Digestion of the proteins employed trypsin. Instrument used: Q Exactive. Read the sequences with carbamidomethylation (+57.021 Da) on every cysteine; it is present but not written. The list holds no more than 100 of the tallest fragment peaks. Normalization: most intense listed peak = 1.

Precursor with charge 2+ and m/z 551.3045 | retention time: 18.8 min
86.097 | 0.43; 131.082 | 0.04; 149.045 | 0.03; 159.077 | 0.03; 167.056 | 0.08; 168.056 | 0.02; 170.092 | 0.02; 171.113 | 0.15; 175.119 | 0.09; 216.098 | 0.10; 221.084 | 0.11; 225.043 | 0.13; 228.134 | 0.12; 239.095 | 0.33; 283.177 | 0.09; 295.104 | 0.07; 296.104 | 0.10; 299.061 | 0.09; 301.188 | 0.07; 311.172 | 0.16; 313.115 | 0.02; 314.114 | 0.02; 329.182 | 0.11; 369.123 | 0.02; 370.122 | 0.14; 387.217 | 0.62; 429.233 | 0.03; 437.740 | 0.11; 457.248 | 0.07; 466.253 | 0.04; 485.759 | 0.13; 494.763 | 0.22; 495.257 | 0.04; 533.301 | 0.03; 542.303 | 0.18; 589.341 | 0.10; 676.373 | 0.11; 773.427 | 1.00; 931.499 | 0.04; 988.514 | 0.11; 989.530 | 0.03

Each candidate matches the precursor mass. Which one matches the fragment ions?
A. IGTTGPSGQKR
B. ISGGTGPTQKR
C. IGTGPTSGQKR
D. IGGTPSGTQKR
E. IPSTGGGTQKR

D

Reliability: 99%
Fragment annotation: 773.427 y7, 387.217 y7++, 86.097 Imm-L/I, 494.763 y10++, 542.303 precursor-H2O++, 311.172 b4-H2O, 171.113 b2, 485.759 y10-H2O++, 228.134 b3, 988.514 y10, 329.182 b4, 437.740 y8++, 676.373 y6, 216.098 int. GGT, 589.341 y5, 175.119 y1, 457.248 y9-H2O++, 301.188 a4, 131.082 int. GT-CO, 495.257 b6-H2O, 466.253 y9++, 931.499 y9, 159.077 int. GT